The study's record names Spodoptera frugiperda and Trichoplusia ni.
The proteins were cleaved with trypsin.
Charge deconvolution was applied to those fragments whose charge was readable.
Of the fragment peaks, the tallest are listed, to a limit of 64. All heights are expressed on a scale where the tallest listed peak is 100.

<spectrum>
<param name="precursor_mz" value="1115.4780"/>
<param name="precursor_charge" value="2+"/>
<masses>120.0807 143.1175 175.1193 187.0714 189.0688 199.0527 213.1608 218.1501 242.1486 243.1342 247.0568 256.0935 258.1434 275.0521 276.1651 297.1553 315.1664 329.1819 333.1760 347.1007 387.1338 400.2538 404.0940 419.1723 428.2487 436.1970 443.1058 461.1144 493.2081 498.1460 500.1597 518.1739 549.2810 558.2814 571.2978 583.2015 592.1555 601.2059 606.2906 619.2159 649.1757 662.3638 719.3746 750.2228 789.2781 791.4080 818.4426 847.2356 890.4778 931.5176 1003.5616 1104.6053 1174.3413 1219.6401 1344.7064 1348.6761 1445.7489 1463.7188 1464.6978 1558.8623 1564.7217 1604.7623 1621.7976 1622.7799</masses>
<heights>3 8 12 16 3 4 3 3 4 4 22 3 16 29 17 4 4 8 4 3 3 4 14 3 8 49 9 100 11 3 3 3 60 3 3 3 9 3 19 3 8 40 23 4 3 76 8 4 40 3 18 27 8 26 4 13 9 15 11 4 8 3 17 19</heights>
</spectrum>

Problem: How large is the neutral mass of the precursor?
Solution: First m/z − 1.00728, then × 2: 2228.941 Da.

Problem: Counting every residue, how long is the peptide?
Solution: The peptide is 19 residues long.

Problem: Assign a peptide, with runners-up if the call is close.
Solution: C[Carbamidomethyl]MEGMGTDEDTLVEILC[Carbamidomethyl]TR
Probability: 99%

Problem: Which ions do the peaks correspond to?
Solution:
  791.4080 y6
  549.2810 y4
  436.1970 y3
  890.4778 y7
  662.3638 y5
  1104.6053 y9
  1219.6401 y10
  1003.5616 y8
  276.1651 y2
  187.0714 internal EG
  1463.7188 y12
  1348.6761 y11
  175.1193 y1
  243.1342 internal EI
  419.1723 y3-NH3
  1604.7623 y14-NH3
  213.1608 internal LV
  189.0688 internal GM

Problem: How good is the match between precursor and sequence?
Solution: The error is -0.3 ppm relative to the theoretical m/z of 1115.4784.

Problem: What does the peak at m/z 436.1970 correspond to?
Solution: For m/z 436.1970, the assignment is y3: the last 3 residues (CTR), charge 1+.

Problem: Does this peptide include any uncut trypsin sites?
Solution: It has none.